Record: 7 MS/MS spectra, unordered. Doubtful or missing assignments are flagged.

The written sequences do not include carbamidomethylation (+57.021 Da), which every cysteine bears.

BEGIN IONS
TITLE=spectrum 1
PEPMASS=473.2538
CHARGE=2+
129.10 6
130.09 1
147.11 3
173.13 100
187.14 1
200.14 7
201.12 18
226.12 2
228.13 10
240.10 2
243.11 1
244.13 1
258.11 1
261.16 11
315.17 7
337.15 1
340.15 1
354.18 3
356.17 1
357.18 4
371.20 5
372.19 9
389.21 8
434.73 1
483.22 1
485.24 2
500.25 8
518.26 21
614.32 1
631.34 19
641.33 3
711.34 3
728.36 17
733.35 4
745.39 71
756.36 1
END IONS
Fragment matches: y1-H2O+ (129.10), y1-NH3+ (130.09), y1+ (147.11), a2+ (173.13), int. LN-CO (200.14), b2+ (201.12), int. LN (228.13), int. EQ-H2O (240.10), int. QN (243.11), y2-NH3+ (244.13), int. EQ (258.11), y2+ (261.16), b3+ (315.17), int. NLE (357.18), y3-NH3+ (372.19), y3+ (389.21), int. NLEQ (485.24), y4-H2O+ (500.25), y4+ (518.26), y5-NH3+ (614.32), y5+ (631.34), y6-NH3+ (728.36), y6+ (745.39)
Rank 1: SLNLEQNK
Probability correct: 95%
Runners-up: none
Molecular formula: C39H68N12O15; Precursor mass error: +0.4 ppm; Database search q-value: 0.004

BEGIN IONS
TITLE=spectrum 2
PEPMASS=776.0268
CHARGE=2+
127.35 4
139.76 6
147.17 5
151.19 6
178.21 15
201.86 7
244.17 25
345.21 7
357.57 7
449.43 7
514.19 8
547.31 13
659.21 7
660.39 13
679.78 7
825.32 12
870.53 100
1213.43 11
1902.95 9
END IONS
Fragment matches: none made
Rank 1: unknown

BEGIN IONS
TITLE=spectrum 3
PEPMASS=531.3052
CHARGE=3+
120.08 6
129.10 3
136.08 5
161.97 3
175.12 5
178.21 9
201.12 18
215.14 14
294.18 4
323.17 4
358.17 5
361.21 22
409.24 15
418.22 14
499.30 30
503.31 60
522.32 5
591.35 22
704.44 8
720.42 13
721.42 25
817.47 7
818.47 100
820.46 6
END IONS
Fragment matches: none made
Rank 1: none found

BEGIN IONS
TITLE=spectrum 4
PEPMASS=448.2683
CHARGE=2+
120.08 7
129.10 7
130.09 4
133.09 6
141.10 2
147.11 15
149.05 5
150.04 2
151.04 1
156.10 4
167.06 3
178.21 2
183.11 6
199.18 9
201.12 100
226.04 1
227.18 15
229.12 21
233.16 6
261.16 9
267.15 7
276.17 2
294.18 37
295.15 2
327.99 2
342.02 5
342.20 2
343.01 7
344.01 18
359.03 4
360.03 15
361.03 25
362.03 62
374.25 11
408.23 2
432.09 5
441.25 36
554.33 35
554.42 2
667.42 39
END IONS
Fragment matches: imm. F (120.08), y1-H2O+ (129.10), y1-NH3+ (130.09), y1+ (147.11), int. LI-CO (199.18), a2+ (201.12), int. LI (227.18), b2+ (229.12), int. IF-CO (233.16), int. IF (261.16), int. FF-CO (267.15), y2-H2O+ (276.17), y2+ (294.18), int. FF (295.15), b3+ (342.20), int. IIF (374.25), int. IFF (408.23), y3+ (441.25), y4+ (554.33), y5+ (667.42)
Rank 1: DLIIFFK
Probability correct: 85%
Runners-up: another sequence or form 15%
Molecular formula: C46H70N8O10; Precursor mass error: +0.6 ppm; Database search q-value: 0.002

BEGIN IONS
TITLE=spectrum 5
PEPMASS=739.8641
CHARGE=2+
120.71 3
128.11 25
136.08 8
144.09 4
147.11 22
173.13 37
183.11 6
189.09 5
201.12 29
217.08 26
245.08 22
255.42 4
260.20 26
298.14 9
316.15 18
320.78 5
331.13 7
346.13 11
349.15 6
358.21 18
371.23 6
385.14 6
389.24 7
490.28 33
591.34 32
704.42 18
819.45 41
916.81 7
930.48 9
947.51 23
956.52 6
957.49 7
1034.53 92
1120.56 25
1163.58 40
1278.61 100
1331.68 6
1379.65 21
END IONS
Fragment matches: none made
Rank 1: no peptide assigned

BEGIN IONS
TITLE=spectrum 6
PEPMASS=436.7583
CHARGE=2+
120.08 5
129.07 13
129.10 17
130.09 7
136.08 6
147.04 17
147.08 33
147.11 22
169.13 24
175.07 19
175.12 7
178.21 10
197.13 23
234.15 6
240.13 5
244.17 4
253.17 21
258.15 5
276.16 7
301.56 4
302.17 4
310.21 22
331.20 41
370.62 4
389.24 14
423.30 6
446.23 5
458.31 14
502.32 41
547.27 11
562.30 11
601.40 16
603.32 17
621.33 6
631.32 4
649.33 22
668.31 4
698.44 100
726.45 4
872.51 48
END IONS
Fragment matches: y1-H2O+ (129.10), y1-NH3+ (130.09), a2+ (147.08), y1+ (147.11), int. PV-CO (169.13), b2+ (175.07), int. PV (197.13), y2-H2O+ (258.15), y2+ (276.16), int. PVL (310.21), y3+ (389.24), int. PVLL (423.30), y4+ (502.32), y5+ (601.40), y6+ (698.44), precursor+ (872.51)
Rank 1: SSPVLLEK
Probability correct: 98%
Runners-up: none
Molecular formula: C39H69N9O13; Precursor mass error: +0.6 ppm; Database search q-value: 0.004

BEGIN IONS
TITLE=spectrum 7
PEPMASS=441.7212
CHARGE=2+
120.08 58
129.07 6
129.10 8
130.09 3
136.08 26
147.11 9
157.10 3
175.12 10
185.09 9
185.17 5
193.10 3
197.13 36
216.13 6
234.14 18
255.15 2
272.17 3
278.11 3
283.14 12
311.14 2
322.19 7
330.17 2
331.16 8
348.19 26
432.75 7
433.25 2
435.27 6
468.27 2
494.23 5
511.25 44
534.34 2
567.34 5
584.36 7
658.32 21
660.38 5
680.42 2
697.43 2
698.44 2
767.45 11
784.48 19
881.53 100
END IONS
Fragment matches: imm. F (120.08), y1-H2O+ (129.10), y1-NH3+ (130.09), imm. Y (136.08), y1+ (147.11), a2+ (197.13), y2-H2O+ (216.13), y2+ (234.14), int. YN (278.11), int. FY-CO (283.14), int. FY (311.14), y3-NH3+ (331.16), y3+ (348.19), y4-NH3+ (494.23), y4+ (511.25), y5+ (658.32)
Rank 1: [Gln->pyro-Glu]-QIFYNSK
Probability correct: 95%
Runners-up: none
Molecular formula: C42H59N9O12; Precursor mass error: -0.5 ppm; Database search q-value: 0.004

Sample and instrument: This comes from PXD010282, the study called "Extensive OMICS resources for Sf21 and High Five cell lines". Organisms in this study: Spodoptera frugiperda and Trichoplusia ni. Protease: trypsin. Processing: isotope clusters collapsed and converted to charge 1; other peaks left as measured.